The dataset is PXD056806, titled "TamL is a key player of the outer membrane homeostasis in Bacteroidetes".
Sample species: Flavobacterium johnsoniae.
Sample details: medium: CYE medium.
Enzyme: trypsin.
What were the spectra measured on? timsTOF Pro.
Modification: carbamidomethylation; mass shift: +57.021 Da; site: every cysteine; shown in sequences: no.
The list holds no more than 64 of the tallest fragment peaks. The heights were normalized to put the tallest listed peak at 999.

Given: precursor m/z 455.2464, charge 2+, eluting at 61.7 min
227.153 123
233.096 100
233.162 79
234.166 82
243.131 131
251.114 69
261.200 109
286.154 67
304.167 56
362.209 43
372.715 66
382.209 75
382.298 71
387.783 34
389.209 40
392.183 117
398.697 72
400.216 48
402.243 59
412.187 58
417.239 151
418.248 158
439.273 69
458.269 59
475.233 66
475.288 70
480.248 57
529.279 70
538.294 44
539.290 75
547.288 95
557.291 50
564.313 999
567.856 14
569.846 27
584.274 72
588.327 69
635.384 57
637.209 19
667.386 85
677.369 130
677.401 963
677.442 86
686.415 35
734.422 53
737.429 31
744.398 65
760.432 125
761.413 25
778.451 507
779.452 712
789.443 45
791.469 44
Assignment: MTLFLER
ID confidence: very high, 99%
Also possible: nothing close
PTMs: none
Error: -0.8 ppm
Matched intensity: 50%
Cleavages seen: 5 of 6
Neutral mass: 908.478 Da
Fragment ions: y2 = 304.167, y3 = 417.239, y4 = 564.313, y5 = 677.401, y6 = 778.451, b2 = 233.096, y2-H2O = 286.154, y3-NH3 = 400.216, y4-NH3 = 547.288, y6-H2O = 760.432, y6-NH3 = 761.413, b4-H2O = 475.233, b5-H2O = 588.327, int. TLF = 362.209